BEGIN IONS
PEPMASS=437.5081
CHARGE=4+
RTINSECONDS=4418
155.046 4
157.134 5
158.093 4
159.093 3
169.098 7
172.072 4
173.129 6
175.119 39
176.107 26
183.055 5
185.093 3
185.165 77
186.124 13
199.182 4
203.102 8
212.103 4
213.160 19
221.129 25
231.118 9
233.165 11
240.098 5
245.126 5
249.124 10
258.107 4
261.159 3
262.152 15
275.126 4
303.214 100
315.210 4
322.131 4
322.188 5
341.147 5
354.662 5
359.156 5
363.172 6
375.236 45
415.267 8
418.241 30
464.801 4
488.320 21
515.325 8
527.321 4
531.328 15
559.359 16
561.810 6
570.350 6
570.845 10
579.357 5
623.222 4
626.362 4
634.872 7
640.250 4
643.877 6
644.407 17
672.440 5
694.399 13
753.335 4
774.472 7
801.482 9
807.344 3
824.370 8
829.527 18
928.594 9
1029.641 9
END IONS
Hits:
1. VIFTEQTVK(cm)LINKR (65%)
2. VIFTEQTVKLINK(cm)R (5%)
The peaks do not settle the modification site.
Fragment assignments (top candidate):
m/z 303.21: y(2)
m/z 185.17: a(2)
m/z 175.12: y(1)
m/z 221.13: internal FT-CO
m/z 213.16: b(2)
m/z 829.53: y(6)
m/z 694.40: y(11)++
m/z 233.17: internal IF-CO
m/z 570.85: y(9)-NH3++
m/z 249.12: internal FT
m/z 1029.64: y(8)
m/z 928.59: y(7)
m/z 415.27: y(6)++
m/z 515.33: y(8)++
m/z 634.87: y(10)-H2O++
m/z 643.88: y(10)++
m/z 570.35: y(9)-H2O++
m/z 359.16: internal TEQ
m/z 240.10: internal EQ-H2O
m/z 341.15: internal TEQ-H2O
m/z 579.36: y(9)++
m/z 464.80: y(7)++
m/z 527.32: internal K(cm)LIN
m/z 158.09: y(1)-NH3
m/z 258.11: internal EQ
m/z 261.16: internal IF

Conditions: The sample material stems from Bombyx mori. Conditions of this sample: material: whole animal; time: egg, freshly laid (white); stage: egg. Peptides were generated by digestion with trypsin. Spectra were recorded on Orbitrap Exploris 480 using HCD fragmentation.